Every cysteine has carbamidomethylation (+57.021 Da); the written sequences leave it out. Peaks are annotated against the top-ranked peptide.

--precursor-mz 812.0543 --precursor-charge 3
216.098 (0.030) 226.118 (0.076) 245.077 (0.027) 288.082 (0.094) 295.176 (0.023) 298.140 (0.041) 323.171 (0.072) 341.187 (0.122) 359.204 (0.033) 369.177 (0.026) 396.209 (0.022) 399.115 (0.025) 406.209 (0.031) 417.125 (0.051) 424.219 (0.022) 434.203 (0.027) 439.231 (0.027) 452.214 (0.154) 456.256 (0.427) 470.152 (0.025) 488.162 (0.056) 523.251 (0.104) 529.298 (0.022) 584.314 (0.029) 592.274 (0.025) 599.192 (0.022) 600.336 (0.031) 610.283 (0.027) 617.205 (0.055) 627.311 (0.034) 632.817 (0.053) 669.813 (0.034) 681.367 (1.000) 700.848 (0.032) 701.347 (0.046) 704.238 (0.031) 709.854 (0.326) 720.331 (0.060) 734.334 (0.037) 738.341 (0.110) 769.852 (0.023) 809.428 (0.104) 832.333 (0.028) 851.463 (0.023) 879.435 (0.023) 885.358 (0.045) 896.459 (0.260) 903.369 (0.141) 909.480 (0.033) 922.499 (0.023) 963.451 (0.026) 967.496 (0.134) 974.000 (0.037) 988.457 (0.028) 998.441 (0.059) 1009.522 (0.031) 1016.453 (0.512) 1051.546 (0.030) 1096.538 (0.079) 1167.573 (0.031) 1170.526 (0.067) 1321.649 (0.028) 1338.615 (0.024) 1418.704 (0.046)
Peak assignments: 359.204 = y(3) +PSR | 456.256 = y(4) +P | 584.314 = y(5) +Q | 681.367 = y(6) +P | 341.187 = y(6) 2+ | 809.428 = y(7) +Q | 896.459 = y(8) +S | 967.496 = y(9) +A | 1096.538 = y(10) +E | 1167.573 = y(11) +A | 632.817 = y(12) 2+ +P | 1321.649 = y(13) +G | 1418.704 = y(14) +P | 709.854 = y(14) 2+ | 909.480 = y(18) 2+ | 974.000 = y(19) 2+ +E | 1009.522 = y(20) 2+ +A | 288.082 = b(3) +DGD | 417.125 = b(4) +E | 488.162 = b(5) +A | 617.205 = b(6) +E | 704.238 = b(7) +S | 832.333 = b(8) +K | 903.369 = b(9) +A | 1016.453 = b(10) +L | 1170.526 = b(12) +PG | 1338.615 = b(14) +PA | 669.813 = b(14) 2+ | 734.334 = b(15) 2+ +E | 769.852 = b(16) 2+ +A | 439.231 = y(4)-NH3 | 396.209 = y(7)-H2O 2+ | 879.435 = y(8)-NH3 | 700.848 = y(14)-H2O 2+ | 701.347 = y(14)-NH3 2+ | 399.115 = b(4)-H2O | 470.152 = b(5)-H2O | 599.192 = b(6)-H2O | 885.358 = b(9)-H2O | 998.441 = b(10)-H2O | 988.457 = a(10) | 216.098 = int(SQ) | 226.118 = int(QP) | 245.077 = int(DE) | 298.140 = int(PAE) | 323.171 = int(PQP) | 369.177 = int(PAEA) | 452.214 = int(PGPAE) | 523.251 = int(PGPAEA)
Possible peptides:
1) DGDEAESKALPGPAEASQPQPPSR: 0.99
Modified residues: none
Chemical formula: C101H160N30O40
Calculated monoisotopic mass: 2433.1408 Da
Mass error: +0.1 ppm
Share of listed intensity explained: 90%
Backbone bonds with an ion: 19 of 23
Measured neutral mass: 2433.141 Da
Stretches of unproven order: D1-D3, P22-R24

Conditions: The sample: run type: standard. Method used for fragmentation: HCD. The sample consists of synthetic peptides.